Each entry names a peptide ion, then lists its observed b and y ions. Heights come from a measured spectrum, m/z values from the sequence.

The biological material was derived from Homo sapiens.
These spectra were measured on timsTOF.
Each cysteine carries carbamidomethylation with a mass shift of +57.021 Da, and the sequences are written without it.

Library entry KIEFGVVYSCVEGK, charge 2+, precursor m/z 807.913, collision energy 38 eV
204.134 26 y2
242.186 83 b2
333.177 44 y3
371.229 66 b3
432.245 100 y4
518.297 72 b4
575.319 59 b5
592.276 34 y5
674.387 39 b6
679.308 72 y6
773.456 92 b7
842.371 68 y7
936.519 80 b8
941.440 53 y8
1023.551 18 b9
1040.508 24 y9
1097.530 90 y10
1183.582 26 b10
1244.598 20 y11
1373.641 40 y12

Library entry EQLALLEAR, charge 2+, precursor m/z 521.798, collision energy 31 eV
246.156 24 y2
258.108 7 b2
371.193 13 b3
375.199 20 y3
442.230 12 b4
488.283 22 y4
555.314 15 b5
601.367 38 y5
672.404 100 y6
785.488 65 y7
797.440 7 b7
913.547 7 y8

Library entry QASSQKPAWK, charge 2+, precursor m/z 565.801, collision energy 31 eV
333.192 100 y2
374.167 29 b4
404.229 34 y3
501.282 78 y4
629.377 45 y5
727.373 66 b7
757.436 46 y6
798.410 81 b8
844.468 41 y7
931.500 38 y8
984.490 18 b9
1002.537 50 y9

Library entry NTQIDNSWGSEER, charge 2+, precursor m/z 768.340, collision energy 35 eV
216.098 27 b2
304.162 16 y2
344.156 65 b3
433.204 13 y3
457.241 100 b4
520.236 19 y4
572.267 30 b5
577.258 78 y5
686.310 11 b6
763.337 60 y6
773.342 23 b7
850.369 12 y7
959.422 15 b8
964.412 24 y8
1016.443 7 b9
1079.439 84 y9
1192.523 14 y10
1320.582 27 y11
1361.560 7 b12

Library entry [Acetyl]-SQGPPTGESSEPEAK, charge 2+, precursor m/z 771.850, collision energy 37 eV
444.245 94 y4
573.288 74 y5
747.352 65 y7
796.347 100 b8
1034.464 80 y10
1131.516 36 y11
1228.569 58 y12

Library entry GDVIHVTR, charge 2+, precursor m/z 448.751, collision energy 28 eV
272.124 22 b3
276.167 16 y2
375.235 25 y3
512.294 100 y4
522.267 19 b5
625.378 52 y5
724.446 15 y6

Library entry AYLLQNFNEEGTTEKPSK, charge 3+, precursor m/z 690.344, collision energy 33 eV
235.108 39 b2
331.198 21 y3
345.195 29 y6++
348.192 36 b3
395.719 46 y7++
459.293 36 y4
461.276 44 b4
488.751 38 y9++
588.335 30 y5
589.334 26 b5
610.294 43 y11++
683.828 49 y12++
689.383 37 y6
740.849 38 y13++
790.430 61 y7
804.879 34 y14++
847.452 18 y8
850.446 13 b7
861.421 34 y15++
917.963 100 y16++
918.444 28 b16++
976.495 22 y9
999.494 45 y17++
1093.531 37 b9
1105.537 22 y10
1219.580 31 y11
1222.574 22 b10
1608.750 17 y14

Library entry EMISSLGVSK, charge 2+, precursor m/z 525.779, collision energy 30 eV
261.090 12 b2
390.235 26 y4
503.319 11 y5
590.351 31 y6
677.383 100 y7
790.467 42 y8
817.412 12 b8
921.507 11 y9